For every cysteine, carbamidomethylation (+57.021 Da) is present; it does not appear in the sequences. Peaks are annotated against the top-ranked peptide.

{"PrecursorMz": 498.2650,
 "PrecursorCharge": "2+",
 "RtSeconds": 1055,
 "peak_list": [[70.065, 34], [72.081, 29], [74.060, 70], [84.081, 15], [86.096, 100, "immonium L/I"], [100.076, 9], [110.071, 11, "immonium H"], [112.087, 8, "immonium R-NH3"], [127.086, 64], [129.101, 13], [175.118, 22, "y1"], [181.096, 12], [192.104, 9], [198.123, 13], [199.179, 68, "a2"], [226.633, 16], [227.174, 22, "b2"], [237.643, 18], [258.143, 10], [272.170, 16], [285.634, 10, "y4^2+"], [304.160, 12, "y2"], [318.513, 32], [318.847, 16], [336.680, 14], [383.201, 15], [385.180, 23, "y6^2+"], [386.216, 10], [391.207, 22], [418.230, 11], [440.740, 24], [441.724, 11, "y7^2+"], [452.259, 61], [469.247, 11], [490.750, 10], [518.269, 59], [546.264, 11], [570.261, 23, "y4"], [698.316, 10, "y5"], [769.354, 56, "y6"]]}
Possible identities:
#1 LIAQHEER (confidence 99%)
Chemical formula: C42H70N14O14; Mass error: -4.2 ppm; Share of listed intensity explained: 38%; Bond coverage: 6 of 7; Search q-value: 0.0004

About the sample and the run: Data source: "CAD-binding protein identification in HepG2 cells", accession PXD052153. This one is from Homo sapiens. Anti-FLAG M2 agarose pull-down of FLAG-CAD from HepG2 cells, washed in ammonium bicarbonate, on-bead DTT/IAA reduction-alkylation and trypsin digestion, C18 cleanup; LC-MS/MS on Q Exactive. Experimental condition: strain: HepG2; material: cell lysate; genotype: stable expression of FLAG-tagged CAD; treatment: pull-down with bait FLAG-CAD; extract: anti-FLAG M2 affinity purification, on-bead tryptic digest. For digestion, trypsin was used. Acquisition details: instrument Q Exactive, fragmentation HCD.